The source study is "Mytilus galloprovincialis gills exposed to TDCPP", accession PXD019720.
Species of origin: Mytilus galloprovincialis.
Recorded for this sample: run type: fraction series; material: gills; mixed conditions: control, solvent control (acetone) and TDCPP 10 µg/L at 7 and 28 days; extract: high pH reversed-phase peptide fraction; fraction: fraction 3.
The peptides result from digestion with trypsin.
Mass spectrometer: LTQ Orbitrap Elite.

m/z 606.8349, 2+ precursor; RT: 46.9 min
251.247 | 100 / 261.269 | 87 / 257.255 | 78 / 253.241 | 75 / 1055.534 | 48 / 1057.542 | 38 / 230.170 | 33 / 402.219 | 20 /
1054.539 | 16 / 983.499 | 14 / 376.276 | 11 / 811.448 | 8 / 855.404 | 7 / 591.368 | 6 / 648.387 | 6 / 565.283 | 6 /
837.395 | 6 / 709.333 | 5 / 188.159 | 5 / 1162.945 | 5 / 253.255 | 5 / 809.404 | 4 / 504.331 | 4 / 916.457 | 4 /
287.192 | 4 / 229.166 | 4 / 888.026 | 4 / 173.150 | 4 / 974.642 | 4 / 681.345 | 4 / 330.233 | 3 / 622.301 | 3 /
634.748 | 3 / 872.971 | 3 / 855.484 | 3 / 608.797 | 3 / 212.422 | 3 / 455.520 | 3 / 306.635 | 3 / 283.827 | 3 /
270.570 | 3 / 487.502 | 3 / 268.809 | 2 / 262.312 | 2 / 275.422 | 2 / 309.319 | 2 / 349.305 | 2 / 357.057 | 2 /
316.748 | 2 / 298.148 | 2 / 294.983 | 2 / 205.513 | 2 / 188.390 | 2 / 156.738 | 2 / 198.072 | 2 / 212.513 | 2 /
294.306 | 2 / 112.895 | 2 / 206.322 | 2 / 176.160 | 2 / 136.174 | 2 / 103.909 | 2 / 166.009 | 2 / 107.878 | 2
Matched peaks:
y1 +K[TMT6plex]	376.276
y2 +Q	504.331
y3 +S	591.368
y4 +G	648.387
y5 +Y	811.448
b1 +[TMT6plex]-G	287.192
b2 +D	402.219
b3 +Y	565.283
b4 +G	622.301
b5 +S	709.333
b6 +Q	837.395
a5	681.345
a6	809.404
intact tag	230.170
Leading candidate: [TMT6plex]-GDYGSQK[TMT6plex], probability 90%
Modified residues: a TMT 6/10/11-plex tag on the N-terminus and a TMT 6/10/11-plex tag on K7
Precursor mass error: +0.0 ppm
Share of listed intensity explained: 17%
Neutral mass: 1211.655 Da